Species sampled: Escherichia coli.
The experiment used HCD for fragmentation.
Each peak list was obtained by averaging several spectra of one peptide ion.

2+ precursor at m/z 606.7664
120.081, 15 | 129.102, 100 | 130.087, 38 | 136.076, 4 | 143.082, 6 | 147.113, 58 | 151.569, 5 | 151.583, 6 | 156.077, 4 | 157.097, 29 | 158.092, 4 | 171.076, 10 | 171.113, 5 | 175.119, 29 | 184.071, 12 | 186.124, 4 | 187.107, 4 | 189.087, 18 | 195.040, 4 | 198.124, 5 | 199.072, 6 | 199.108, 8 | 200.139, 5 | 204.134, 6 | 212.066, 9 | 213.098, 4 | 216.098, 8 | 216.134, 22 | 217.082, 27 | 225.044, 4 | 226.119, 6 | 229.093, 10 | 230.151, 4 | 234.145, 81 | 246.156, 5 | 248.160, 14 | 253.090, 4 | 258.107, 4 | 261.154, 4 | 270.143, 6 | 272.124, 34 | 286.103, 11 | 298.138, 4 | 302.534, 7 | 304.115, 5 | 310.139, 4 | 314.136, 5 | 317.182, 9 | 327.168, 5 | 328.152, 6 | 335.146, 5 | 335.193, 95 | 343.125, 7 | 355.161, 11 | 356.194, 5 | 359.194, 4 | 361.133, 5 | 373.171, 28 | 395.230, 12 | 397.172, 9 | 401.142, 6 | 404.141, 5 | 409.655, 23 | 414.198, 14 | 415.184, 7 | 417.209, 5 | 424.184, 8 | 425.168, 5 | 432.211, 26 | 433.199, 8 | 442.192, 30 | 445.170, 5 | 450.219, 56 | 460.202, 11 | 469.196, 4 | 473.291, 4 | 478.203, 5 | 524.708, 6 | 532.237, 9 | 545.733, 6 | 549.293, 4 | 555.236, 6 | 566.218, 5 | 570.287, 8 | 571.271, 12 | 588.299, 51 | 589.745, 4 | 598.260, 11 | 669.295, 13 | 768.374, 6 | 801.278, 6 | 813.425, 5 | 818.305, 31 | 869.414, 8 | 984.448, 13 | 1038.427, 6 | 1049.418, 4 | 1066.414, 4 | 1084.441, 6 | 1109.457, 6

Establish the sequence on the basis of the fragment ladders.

In neutral form, the 2+ precursor at m/z 606.7664 has a mass of 1211.518 Da.

y ions: C-terminus first, starting mass water plus a proton (19.018):
y1 147.113: +128.095 = K
y2 248.160: +101.047 = T
y3 395.230: +147.070 = F
y4 532.237: +137.007 = D(+21.98)
y5 669.295: +137.058 = H
y6 768.374: +99.079 = V
y7 869.414: +101.040 = T
y8 984.448: +115.034 = D
Delta (MH+ - last y): 228.08 = a gap that could be M + P, or N + N

b series, N-terminal residue first, counted from a proton (1.007):
b2 229.093: +228.086 = a gap that could be M + P, or N + N
b4 445.170: +216.077 = a gap that could be C + L/I, or D + T, or E + S
b? 818.305: +373.135 = a stretch that the mass alone does not identify
b? 1066.414: +248.109 = a gap that could be F + T
Subtracting water and the last b ion from MH+: 128.10 = K

Partial sequence: <228.086>DTVHD[Cation:Na]FTK.

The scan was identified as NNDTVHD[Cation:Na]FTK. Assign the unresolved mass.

NN accounts for the 228.086 gap (calc. 228.086).
The whole peptide comes to 1211.518 Da, against 1211.518 measured.

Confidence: 0.99
What each peak is: imm. F 120.081; y1-H2O+ 129.102; y1-NH3+ 130.087; y1+ 147.113; b2-NH3+ 212.066; b2+ 229.093; y2-H2O+ 230.151; y2+ 248.160; y3+ 395.230; b7-NH3++ 401.142; b7++ 409.655; b4+ 445.170; b9-H2O++ 524.708; y4+ 532.237; prec-NH3++ 598.260; y5+ 669.295; y6+ 768.374; b7-NH3+ 801.278; b7+ 818.305; y7+ 869.414; y8+ 984.448; a9+ 1038.427; b9+ 1066.414